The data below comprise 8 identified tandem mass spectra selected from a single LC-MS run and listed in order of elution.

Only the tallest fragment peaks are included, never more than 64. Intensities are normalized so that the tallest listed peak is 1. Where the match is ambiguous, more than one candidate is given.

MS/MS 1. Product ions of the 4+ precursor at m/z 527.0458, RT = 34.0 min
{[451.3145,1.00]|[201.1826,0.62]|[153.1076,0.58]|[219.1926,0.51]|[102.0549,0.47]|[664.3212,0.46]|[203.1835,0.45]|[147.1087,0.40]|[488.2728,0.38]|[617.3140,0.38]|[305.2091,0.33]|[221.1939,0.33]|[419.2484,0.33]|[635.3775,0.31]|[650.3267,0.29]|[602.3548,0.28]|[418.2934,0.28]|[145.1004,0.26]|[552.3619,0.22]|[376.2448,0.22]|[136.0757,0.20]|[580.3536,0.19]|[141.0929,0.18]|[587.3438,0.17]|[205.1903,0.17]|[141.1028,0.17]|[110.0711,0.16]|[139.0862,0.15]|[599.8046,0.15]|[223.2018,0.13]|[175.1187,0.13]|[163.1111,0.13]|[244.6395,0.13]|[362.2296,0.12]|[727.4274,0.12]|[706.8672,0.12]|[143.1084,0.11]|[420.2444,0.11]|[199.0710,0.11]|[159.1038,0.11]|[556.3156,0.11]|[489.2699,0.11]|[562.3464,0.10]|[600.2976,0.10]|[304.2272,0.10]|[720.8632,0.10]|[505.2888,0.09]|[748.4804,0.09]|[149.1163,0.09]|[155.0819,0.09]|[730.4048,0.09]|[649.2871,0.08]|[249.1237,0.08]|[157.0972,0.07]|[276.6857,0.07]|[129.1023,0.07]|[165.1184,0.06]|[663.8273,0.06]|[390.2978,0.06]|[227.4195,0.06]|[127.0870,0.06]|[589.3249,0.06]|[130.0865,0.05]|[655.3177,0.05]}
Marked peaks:
  102.0549 immonium E
  136.0757 immonium Y
  276.6857 y2++
  305.2091 whole tag
  376.2448 b1
  451.3145 y1
  505.2888 b2
  552.3619 y2
  599.8046 b8++
  655.3177 b9-H2O++
  664.3212 b9++
  720.8632 b10++
Matches:
  [iTRAQ8plex]-AEGTTYRDELLTK[iTRAQ8plex], probability 99%
Chemical formula: C78[13C]14H153N23[15N]2O30
Error: -4.0 ppm
Matched intensity: 26%

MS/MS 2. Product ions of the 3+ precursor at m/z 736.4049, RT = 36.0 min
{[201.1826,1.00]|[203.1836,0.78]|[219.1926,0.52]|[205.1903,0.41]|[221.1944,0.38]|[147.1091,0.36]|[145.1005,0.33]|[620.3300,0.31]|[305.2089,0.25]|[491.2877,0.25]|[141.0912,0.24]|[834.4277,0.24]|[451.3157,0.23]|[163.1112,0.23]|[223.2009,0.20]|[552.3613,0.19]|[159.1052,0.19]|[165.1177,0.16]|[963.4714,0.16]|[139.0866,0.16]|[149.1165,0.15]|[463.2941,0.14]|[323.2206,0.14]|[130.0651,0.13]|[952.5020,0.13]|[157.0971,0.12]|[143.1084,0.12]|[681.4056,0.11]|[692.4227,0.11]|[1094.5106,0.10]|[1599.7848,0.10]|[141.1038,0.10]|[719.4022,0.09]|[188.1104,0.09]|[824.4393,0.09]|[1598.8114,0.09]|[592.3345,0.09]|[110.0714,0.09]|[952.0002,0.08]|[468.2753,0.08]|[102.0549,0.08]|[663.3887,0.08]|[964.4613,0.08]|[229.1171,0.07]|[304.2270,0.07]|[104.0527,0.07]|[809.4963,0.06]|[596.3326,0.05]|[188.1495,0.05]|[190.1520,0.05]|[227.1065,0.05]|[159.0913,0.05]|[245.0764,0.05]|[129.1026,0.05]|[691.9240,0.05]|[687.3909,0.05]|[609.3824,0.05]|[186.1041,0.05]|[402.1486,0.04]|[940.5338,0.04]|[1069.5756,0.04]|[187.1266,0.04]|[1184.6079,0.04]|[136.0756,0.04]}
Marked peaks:
  102.0549 immonium E
  104.0527 immonium M
  159.0913 immonium W
  305.2089 whole tag
  451.3157 y1
  463.2941 a1
  491.2877 b1
  552.3613 y2
  592.3345 a2
  620.3300 b2
  663.3887 y3-H2O
  681.4056 y3
  687.3909 y6++
  719.4022 b3
  834.4277 b4
  963.4714 b5
  1094.5106 b6
Matches:
  [iTRAQ8plex]-WEVDEMK[iTRAQ8plex]ETK[iTRAQ8plex], probability 99%
Chemical formula: C77[13C]21H159N22[15N]3O29S
Error: -6.5 ppm
Matched intensity: 25%

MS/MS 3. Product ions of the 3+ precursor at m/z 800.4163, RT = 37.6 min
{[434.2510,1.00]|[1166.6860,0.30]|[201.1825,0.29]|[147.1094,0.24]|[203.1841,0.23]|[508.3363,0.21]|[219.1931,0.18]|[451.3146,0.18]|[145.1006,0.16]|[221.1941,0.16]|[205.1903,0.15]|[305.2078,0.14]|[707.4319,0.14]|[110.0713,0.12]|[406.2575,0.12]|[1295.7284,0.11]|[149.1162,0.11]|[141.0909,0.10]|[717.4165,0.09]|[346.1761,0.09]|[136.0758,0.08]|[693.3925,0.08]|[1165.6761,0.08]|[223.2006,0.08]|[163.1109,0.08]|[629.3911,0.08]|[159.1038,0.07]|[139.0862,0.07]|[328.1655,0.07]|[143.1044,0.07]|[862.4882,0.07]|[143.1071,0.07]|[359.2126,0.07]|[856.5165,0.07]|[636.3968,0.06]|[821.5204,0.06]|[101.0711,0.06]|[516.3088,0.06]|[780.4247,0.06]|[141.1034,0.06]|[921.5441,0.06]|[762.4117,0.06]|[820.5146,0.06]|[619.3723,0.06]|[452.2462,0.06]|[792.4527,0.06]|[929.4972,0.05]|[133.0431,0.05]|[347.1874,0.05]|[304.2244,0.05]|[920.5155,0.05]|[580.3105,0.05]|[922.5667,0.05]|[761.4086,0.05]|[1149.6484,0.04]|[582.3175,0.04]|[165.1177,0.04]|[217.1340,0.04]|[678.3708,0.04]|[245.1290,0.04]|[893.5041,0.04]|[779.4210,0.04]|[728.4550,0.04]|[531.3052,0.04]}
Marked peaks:
  101.0711 immonium Q
  110.0713 immonium H
  133.0431 immonium C(cam)
  136.0758 immonium Y
  359.2126 y3++
  451.3146 y1
  452.2462 b1
  516.3088 b2-CH4SO
  580.3105 b2
  629.3911 b3-CH4SO
  693.3925 b3
  717.4165 y3
  728.4550 b4-CH4SO
  792.4527 b4
  856.5165 b5-CH4SO
  920.5155 b5
  929.4972 y5
Matches:
  [iTRAQ8plex]-M[Oxidation]QLVQLC[Carbamidomethyl]YNPDHEK[iTRAQ8plex], probability 90%
Chemical formula: C90[13C]14H167N27[15N]2O31S2
Error: +1.5 ppm
Matched intensity: 19%
Probably co-isolated: [iTRAQ8plex]-EPFTIAQGK[iTRAQ8plex], 2+, precursor 799.97. Ions: y2 508.3363, b2 531.3052, y3 636.3968, b3 678.3708, y4 707.4319, b4 779.4210, y5 820.5146

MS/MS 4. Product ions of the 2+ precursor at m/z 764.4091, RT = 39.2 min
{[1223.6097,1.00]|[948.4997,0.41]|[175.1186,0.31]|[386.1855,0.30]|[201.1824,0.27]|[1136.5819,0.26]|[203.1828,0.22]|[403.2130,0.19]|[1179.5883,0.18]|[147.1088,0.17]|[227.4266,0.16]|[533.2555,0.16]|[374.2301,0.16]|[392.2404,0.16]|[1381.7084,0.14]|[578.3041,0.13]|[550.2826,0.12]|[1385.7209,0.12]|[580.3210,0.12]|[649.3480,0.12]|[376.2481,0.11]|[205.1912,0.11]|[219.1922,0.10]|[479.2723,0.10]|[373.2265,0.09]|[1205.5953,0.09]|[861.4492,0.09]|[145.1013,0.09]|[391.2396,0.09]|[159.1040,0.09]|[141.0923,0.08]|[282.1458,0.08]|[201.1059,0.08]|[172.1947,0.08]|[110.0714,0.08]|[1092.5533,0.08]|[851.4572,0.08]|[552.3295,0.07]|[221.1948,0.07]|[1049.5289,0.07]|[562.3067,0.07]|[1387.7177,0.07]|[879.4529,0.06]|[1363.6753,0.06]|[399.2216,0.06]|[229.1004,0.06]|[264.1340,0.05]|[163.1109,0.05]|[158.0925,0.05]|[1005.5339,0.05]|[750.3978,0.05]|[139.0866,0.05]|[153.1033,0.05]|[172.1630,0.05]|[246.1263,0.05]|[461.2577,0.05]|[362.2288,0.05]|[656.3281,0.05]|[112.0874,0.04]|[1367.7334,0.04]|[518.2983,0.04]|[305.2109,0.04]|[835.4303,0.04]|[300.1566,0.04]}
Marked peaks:
  112.0874 immonium R-NH3
  158.0925 y1-NH3
  175.1186 y1
  282.1458 int(TPT-H2O)
  300.1566 int(TPT)
  305.2109 whole tag
  386.1855 y3-NH3
  392.2404 b1
  399.2216 int(PTTV)
  403.2130 y3
  461.2577 b2-H2O
  479.2723 b2
  533.2555 y4-NH3
  550.2826 y4
  552.3295 a3
  562.3067 b3-H2O
  580.3210 b3
  649.3480 y5
  750.3978 y6
  851.4572 y7
  861.4492 b6-H2O
  948.4997 y8
  1049.5289 y9
  1136.5819 y10
Matches:
  [iTRAQ8plex]-SSTPTTVFPMR, probability 99%
Chemical formula: C60[13C]7H110N17[15N]O20S
Error: -2.2 ppm
Matched intensity: 40%

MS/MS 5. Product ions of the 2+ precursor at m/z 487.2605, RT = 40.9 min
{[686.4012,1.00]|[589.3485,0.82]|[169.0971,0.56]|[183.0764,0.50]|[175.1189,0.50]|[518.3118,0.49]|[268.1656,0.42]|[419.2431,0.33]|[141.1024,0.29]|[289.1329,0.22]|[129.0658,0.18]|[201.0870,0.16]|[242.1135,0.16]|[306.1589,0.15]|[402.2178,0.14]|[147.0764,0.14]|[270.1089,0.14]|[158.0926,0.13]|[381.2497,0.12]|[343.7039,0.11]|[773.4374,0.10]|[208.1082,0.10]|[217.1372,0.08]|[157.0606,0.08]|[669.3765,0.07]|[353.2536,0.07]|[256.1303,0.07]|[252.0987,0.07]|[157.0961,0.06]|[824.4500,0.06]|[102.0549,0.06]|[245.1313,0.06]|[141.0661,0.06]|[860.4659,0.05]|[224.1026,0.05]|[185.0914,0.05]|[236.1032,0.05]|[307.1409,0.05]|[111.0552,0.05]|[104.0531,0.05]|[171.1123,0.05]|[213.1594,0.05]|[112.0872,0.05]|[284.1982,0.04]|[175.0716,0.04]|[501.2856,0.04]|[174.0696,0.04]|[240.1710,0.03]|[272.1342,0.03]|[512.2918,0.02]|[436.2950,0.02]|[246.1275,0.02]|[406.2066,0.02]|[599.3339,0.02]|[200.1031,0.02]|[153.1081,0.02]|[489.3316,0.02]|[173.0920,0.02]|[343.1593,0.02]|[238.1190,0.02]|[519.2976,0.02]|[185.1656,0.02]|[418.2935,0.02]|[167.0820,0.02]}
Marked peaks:
  104.0531 immonium M
  112.0872 immonium R-NH3
  141.1024 int(PA-CO)
  147.0764 int(SS-CO)
  157.0606 int(SS-H2O)
  157.0961 int(SP-CO)
  158.0926 y1-NH3
  167.0820 int(SP-H2O)
  169.0971 int(PA)
  171.1123 int(AV)
  173.0920 a2
  175.0716 int(SS)
  175.1189 y1
  183.0764 b2-H2O
  185.0914 int(SP)
  185.1656 int(VL-CO)
  201.0870 b2
  213.1594 int(VL)
  217.1372 int(LM-CO)
  238.1190 int(SPA-H2O)
  245.1313 int(LM)
  256.1303 int(SPA)
  268.1656 int(PAV)
  270.1089 b3-H2O
  284.1982 int(AVL)
  289.1329 y2-NH3
  306.1589 y2
  343.1593 int(SSPA)
  343.7039 y6++
  381.2497 int(PAVL)
  402.2178 y3-NH3
  419.2431 y3
  501.2856 y4-NH3
  512.2918 int(PAVLM)
  518.3118 y4
  589.3485 y5
  669.3765 y6-NH3
  686.4012 y6
  773.4374 y7
  860.4659 y8
Matches:
  [Acetyl]-ASSPAVLMR, probability 99%
Chemical formula: C41H72N12O13S
Error: +0.2 ppm
Matched intensity: 86%

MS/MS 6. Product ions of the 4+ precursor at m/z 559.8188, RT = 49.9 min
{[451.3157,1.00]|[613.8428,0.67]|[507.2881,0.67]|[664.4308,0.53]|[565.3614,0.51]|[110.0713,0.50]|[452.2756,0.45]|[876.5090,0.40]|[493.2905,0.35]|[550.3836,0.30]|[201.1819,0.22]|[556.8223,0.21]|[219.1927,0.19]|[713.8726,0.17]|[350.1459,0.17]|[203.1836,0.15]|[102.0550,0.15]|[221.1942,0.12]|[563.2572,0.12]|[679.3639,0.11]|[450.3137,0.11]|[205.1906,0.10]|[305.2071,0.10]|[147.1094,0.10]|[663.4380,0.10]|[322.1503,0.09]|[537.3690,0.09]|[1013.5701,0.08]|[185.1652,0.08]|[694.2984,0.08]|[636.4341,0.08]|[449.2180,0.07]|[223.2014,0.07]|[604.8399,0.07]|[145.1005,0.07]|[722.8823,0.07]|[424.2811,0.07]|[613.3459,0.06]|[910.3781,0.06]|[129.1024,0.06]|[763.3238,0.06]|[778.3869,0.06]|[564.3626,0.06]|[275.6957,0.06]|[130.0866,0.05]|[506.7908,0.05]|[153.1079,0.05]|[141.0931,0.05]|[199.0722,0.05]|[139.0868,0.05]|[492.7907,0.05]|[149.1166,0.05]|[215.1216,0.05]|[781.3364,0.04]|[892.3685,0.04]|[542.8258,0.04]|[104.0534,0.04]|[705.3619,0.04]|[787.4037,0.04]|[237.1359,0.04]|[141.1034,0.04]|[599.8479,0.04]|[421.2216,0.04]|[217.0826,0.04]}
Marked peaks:
  102.0550 immonium E
  104.0534 immonium M
  110.0713 immonium H
  199.0722 int(SE-H2O)
  217.0826 int(SE)
  237.1359 int(HV)
  275.6957 y2++
  350.1459 int(PDH)
  424.2811 a1
  451.3157 y1
  452.2756 b1
  507.2881 b6++
  537.3690 a2
  550.3836 y2
  556.8223 b7++
  563.2572 int(PDHVN)
  565.3614 b2
  604.8399 b8-H2O++
  613.8428 b8++
  636.4341 a3
  664.4308 b3
  679.3639 b9++
  694.2984 int(PDHVNM)
  713.8726 b10-H2O++
  722.8823 b10++
  778.3869 b11-H2O++
  787.4037 b11++
  876.5090 b5
  1013.5701 b6
Matches:
  [iTRAQ8plex]-FLVPDHVNMSELVK[iTRAQ8plex], probability 99%
Chemical formula: C88[13C]14H166N24[15N]2O27S
Error: -3.8 ppm
Matched intensity: 70%

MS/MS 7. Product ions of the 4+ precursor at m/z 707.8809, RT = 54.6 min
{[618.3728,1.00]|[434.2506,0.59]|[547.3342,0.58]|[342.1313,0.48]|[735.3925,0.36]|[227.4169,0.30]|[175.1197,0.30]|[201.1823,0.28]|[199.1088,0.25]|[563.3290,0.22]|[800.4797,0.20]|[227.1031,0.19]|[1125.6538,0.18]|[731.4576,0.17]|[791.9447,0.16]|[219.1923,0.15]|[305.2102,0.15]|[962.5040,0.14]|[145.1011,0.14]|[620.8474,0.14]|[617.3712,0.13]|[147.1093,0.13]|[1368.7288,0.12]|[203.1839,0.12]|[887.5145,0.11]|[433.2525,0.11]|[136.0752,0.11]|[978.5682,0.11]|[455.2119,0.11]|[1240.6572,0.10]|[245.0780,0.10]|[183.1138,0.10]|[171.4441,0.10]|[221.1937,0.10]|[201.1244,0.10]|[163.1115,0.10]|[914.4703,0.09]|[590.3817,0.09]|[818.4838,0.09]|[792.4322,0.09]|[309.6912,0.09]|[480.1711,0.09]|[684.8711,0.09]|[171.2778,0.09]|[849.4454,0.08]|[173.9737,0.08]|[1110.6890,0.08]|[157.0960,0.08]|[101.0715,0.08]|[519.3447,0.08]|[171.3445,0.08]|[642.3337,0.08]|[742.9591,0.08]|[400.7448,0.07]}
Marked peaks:
  101.0715 immonium Q
  175.1197 y1
  183.1138 int(LS-H2O)
  199.1088 int(PE-CO)
  201.1244 int(LS)
  227.1031 int(PE)
  305.2102 whole tag
  434.2506 b1
  455.2119 int(PEDL)
  519.3447 a2
  547.3342 b2
  563.3290 y6++
  590.3817 a3
  618.3728 b3
  620.8474 y7++
  684.8711 y8++
  731.4576 b4
  735.3925 y9++
  791.9447 y10++
  800.4797 b5-H2O
  818.4838 b5
  849.4454 y11++
  887.5145 b6-H2O
  962.5040 y13++
  978.5682 y5
  1125.6538 y6
  1240.6572 y7
  1368.7288 y8
Matches:
  [iTRAQ8plex]-ELALSSPEDLTQDFEELK[iTRAQ8plex]R, probability 99%
Chemical formula: C110[13C]14H202N30[15N]2O42
Error: -4.2 ppm
Matched intensity: 64%

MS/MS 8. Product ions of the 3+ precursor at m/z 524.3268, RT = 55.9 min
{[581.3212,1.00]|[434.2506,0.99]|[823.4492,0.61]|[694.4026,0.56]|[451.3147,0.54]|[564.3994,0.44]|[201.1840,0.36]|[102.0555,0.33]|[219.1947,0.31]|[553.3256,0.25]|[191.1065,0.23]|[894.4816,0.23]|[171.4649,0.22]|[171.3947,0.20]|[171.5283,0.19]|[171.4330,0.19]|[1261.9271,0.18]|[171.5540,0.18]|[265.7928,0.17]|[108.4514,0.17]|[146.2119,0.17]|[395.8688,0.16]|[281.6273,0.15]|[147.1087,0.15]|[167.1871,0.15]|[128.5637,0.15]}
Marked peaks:
  102.0555 immonium E
  434.2506 b1
  451.3147 y1
  553.3256 a2
  564.3994 y2
  581.3212 b2
  694.4026 b3
  823.4492 b4
  894.4816 b5
Matches:
  [iTRAQ8plex]-EFIEALLK[iTRAQ8plex], probability 99%
Chemical formula: C60[13C]14H123N15[15N]2O19
Error: -0.4 ppm
Matched intensity: 60%

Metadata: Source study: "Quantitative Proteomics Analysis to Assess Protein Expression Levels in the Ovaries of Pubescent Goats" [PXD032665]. In terms of species, the sample is from Capra hircus. Conditions of this sample: strain: Anhui white goat; material: ovary; itraq mix: prepubertal and pubertal ovaries. Protein cleavage by trypsin. The measurements were made on Q Exactive HF.